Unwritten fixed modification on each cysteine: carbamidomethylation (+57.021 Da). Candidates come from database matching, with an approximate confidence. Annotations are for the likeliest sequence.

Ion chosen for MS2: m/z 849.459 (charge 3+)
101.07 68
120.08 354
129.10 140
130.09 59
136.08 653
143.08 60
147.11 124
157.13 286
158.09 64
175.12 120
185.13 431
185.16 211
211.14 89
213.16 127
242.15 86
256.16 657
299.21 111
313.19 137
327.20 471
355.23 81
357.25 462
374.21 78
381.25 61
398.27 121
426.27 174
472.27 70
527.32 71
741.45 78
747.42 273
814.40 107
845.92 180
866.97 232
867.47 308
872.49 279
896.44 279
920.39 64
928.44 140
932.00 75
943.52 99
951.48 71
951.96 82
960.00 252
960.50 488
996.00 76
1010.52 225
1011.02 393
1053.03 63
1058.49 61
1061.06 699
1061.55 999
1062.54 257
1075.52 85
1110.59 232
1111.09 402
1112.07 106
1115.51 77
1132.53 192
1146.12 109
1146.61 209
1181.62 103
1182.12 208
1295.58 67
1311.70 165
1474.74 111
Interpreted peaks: 175.12 is y(1) +R | 747.42 is y(7) | 374.21 is y(7)^2+ | 866.97 is y(15)^2+ | 960.00 is y(17)^2+ +GE | 1010.52 is y(18)^2+ +T | 1061.06 is y(19)^2+ +T | 1110.59 is y(20)^2+ +V | 1181.62 is y(22)^2+ +AA | 185.13 is b(2) +AL | 256.16 is b(3) +A | 327.20 is b(4) +A | 426.27 is b(5) +V | 527.32 is b(6) +T | 158.09 is y(1)-NH3 | 951.48 is y(17)-NH3^2+ | 1311.70 is b(13)-H2O | 157.13 is a(2) | 299.21 is a(4) | 398.27 is a(5) | 143.08 is int AA | 185.16 is int VL-CO | 211.14 is int LP | 213.16 is int VL | 242.15 is int AAV | 355.23 is int LAAV | 120.08 is immonium F | 136.08 is immonium Y | 867.47 is y(15)^2+ isotope | 960.50 is y(17)^2+ isotope | 1011.02 is y(18)^2+ isotope | 1061.55 is y(19)^2+ isotope | 1111.09 is y(20)^2+ isotope | 1182.12 is y(22)^2+ isotope
Call: ALAAVTTGEPVYREEVLPGAVFTR
Confidence: probable
Lower-ranked matches: none in contention
PTMs: none; Formula: C115H184N30O35; Matched intensity: 70%; Bonds covered: 9 of 23; Precursor neutral mass: 2545.355 Da; Order not shown by the fragments: A1-L2, G8-E9, P10-L17, P18-T23

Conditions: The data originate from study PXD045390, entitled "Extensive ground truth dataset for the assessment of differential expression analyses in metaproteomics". Digestion of the proteins employed trypsin. The measurements used Orbitrap Exploris 480 as the mass spectrometer and HCD for fragmentation.